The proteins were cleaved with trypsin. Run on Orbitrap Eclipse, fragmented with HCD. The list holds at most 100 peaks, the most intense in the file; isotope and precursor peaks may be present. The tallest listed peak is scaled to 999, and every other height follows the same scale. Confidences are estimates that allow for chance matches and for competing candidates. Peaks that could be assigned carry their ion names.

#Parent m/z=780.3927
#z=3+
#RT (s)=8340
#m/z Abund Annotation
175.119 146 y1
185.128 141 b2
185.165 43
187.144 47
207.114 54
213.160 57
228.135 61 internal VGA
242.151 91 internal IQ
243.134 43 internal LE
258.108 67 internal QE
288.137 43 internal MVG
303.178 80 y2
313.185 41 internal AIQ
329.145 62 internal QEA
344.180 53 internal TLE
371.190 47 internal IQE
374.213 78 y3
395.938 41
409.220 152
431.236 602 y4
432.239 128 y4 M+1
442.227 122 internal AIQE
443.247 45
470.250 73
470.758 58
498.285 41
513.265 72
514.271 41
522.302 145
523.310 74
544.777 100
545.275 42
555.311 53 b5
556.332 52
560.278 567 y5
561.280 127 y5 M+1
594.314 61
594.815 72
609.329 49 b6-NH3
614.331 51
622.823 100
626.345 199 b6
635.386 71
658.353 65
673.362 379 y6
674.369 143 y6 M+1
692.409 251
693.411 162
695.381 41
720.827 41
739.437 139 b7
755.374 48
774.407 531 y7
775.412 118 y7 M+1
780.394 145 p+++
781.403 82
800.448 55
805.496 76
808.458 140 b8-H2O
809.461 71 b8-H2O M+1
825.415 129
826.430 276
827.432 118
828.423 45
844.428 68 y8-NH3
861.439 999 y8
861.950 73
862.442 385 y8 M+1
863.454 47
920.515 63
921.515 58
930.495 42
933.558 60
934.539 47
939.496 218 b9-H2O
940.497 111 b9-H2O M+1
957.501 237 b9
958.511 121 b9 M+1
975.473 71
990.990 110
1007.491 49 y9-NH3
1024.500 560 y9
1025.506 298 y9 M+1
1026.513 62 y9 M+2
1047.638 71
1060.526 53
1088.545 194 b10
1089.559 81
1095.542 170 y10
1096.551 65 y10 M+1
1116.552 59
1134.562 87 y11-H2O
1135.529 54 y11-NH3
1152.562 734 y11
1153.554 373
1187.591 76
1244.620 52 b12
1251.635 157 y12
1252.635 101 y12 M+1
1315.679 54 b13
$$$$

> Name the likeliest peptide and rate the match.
{"LAIQEALSMMVGAYSTLEGAQR": "very high, 99%"}
Likely co-fragmented peptide: VLTELLMETEEEDLGLIFSR, charge 3, m/z 779.73; its peaks: b2 213.160, y3 409.220, b4 443.247, y4 522.302, b5 556.332, y5 635.386, y6 692.409, y7 805.496, y8 920.515